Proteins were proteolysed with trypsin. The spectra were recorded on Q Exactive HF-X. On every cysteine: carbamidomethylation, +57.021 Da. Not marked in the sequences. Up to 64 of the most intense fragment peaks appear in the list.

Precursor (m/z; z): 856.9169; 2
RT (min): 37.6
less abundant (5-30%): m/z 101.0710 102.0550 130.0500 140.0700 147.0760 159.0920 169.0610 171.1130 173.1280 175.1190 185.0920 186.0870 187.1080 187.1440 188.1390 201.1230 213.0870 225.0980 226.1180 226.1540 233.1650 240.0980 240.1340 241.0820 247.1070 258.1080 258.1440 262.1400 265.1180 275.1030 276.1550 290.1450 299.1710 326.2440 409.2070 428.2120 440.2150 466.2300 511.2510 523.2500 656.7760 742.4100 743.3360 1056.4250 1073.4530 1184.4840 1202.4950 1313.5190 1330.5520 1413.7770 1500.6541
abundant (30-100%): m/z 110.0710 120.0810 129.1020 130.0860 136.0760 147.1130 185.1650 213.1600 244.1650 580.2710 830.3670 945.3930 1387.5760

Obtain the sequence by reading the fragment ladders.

The neutral mass calculated from the precursor m/z 856.9169 and charge 2+ is 1711.819 Da.

Starting from water plus a proton (19.018), the y series reads from the C-terminus:
y1 147.1130: +128.0952 = K
y2 262.1400: +115.0270 = D
y3 409.2070: +147.0670 = F
y4 466.2300: +57.0230 = G
y5 523.2500: +57.0200 = G
y6 580.2710: +57.0210 = G
y7 743.3360: +163.0650 = Y
y8 830.3670: +87.0310 = S
y9 945.3930: +115.0260 = D
y10 1073.4530: +128.0600 = Q
y11 1202.4950: +129.0420 = E
y12 1330.5520: +128.0570 = Q
y13 1387.5760: +57.0240 = G
y14 1500.6541: +113.0781 = L/I
How far from the last y ion to MH+? 212.17 = perhaps L/I + V (order unknown)

b-ion series, N-terminus onward, starting at 1.007 (a proton):
b2 213.1600: +212.1527 = perhaps L/I + V (order unknown)
b3 326.2440: +113.0840 = L/I

What the steps support is <gap 212.1527>LGQEQDSYGGGFDK; they leave the rest open. Any L could be I.

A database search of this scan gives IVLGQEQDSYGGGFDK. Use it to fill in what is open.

IV weighs 212.152, for the gap of 212.1527.
Its calculated mass is 1711.805 Da, and the precursor gives 1711.819.

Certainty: 0.90
Explained peaks:
m/z 147.1130: y1
m/z 262.1400: y2
m/z 409.2070: y3
m/z 466.2300: y4
m/z 523.2500: y5
m/z 580.2710: y6
m/z 743.3360: y7
m/z 830.3670: y8
m/z 945.3930: y9
m/z 1073.4530: y10
m/z 1202.4950: y11
m/z 1330.5520: y12
m/z 1387.5760: y13
m/z 1500.6541: y14
m/z 213.1600: b2
m/z 326.2440: b3
m/z 129.1020: y1-H2O
m/z 130.0860: y1-NH3
m/z 1056.4250: y10-NH3
m/z 1184.4840: y11-H2O
m/z 1313.5190: y12-NH3
m/z 656.7760: y12-H2O^2+
m/z 185.1650: a2
m/z 171.1130: internal-LG
m/z 186.0870: internal-GQ
m/z 240.0980: internal-QE-H2O
m/z 258.1080: internal-QE
m/z 299.1710: internal-LGQ
m/z 428.2120: internal-LGQE
m/z 101.0710: imm Q
m/z 102.0550: imm E
m/z 120.0810: imm F
m/z 136.0760: imm Y